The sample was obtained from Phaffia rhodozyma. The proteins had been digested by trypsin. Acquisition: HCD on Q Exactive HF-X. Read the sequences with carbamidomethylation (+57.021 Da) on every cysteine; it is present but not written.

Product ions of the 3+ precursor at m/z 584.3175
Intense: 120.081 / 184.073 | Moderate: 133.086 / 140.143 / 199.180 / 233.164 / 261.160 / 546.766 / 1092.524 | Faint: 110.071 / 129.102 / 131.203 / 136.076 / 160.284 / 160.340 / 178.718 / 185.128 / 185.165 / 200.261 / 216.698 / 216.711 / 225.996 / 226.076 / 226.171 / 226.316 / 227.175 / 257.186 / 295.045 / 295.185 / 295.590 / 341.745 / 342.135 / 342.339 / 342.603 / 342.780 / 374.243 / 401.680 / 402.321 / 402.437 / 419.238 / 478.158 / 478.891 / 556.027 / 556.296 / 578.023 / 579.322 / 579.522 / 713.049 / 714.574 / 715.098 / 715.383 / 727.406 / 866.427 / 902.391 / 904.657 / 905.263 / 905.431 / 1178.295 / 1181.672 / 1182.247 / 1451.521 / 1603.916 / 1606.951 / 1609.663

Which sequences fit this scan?
FLLLATPEFYHPFR
Assignment confidence: 99%

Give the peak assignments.
H immonium at 110.071, F immonium at 120.081, Y immonium at 136.076, a2 at 233.164, b2 at 261.160, b3 at 374.243, y3 at 419.238, y8²⁺ at 546.766, y4 at 556.296, b12²⁺ at 715.383, y6 at 866.427, y8 at 1092.524

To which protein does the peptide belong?
Ribosomal protein S24/S35, mitochondrial, conserved domain (A0A0F7SPX7), residues 147 to 160.

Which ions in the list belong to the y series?
y3, y4, y6 and y8.